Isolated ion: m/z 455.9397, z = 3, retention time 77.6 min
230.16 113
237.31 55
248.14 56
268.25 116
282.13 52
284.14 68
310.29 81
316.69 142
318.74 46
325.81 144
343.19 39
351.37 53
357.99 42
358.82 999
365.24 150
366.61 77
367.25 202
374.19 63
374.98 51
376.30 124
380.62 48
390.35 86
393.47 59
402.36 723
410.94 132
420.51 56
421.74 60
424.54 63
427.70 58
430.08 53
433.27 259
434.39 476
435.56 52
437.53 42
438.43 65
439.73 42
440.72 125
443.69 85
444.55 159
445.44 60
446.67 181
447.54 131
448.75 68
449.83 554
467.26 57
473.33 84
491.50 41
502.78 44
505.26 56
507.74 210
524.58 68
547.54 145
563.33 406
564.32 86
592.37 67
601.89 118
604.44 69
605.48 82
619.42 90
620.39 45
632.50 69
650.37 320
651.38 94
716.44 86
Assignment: TGPPPISPSK(+229.16)R (prob. 0.95)
Elemental formula: C58[13C]4H105N16[15N]O17
Calculated monoisotopic mass: 1364.7979 Da
Matched intensity: 41%
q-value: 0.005
Precursor neutral mass: 1364.797 Da
Peaks accounted for:
230.16 113 n/a
237.31 55 n/a
248.14 56 n/a
268.25 116 n/a
282.13 52 n/a
284.14 68 n/a
310.29 81 y(3)++
316.69 142 b(7)-H2O++
318.74 46 n/a
325.81 144 b(7)++
343.19 39 n/a
351.37 53 n/a
357.99 42 n/a
358.82 999 y(4)++
365.24 150 n/a
366.61 77 n/a
367.25 202 n/a
374.19 63 n/a
374.98 51 n/a
376.30 124 n/a
380.62 48 n/a
390.35 86 n/a
393.47 59 n/a
402.36 723 y(5)++
410.94 132 n/a
420.51 56 n/a
421.74 60 n/a
424.54 63 n/a
427.70 58 n/a
430.08 53 n/a
433.27 259 n/a
434.39 476 n/a
435.56 52 n/a
437.53 42 n/a
438.43 65 n/a
439.73 42 n/a
440.72 125 n/a
443.69 85 n/a
444.55 159 n/a
445.44 60 n/a
446.67 181 n/a
447.54 131 n/a
448.75 68 n/a
449.83 554 n/a
467.26 57 n/a
473.33 84 n/a
491.50 41 n/a
502.78 44 n/a
505.26 56 n/a
507.74 210 y(7)++
524.58 68 n/a
547.54 145 n/a
563.33 406 b(6)+
564.32 86 b(6)+ M+1
592.37 67 n/a
601.89 118 n/a
604.44 69 y(9)++
605.48 82 n/a
619.42 90 y(3)+
620.39 45 y(3)+ M+1
632.50 69 n/a
650.37 320 b(7)+
651.38 94 b(7)+ M+1
716.44 86 y(4)+

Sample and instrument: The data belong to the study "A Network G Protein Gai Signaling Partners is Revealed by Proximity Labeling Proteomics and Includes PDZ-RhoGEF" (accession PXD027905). Taxonomy: Homo sapiens. Protease used: trypsin. Acquisition details: instrument Orbitrap Fusion, fragmentation CID. Expect fragment mass errors of up to 0.5 m/z.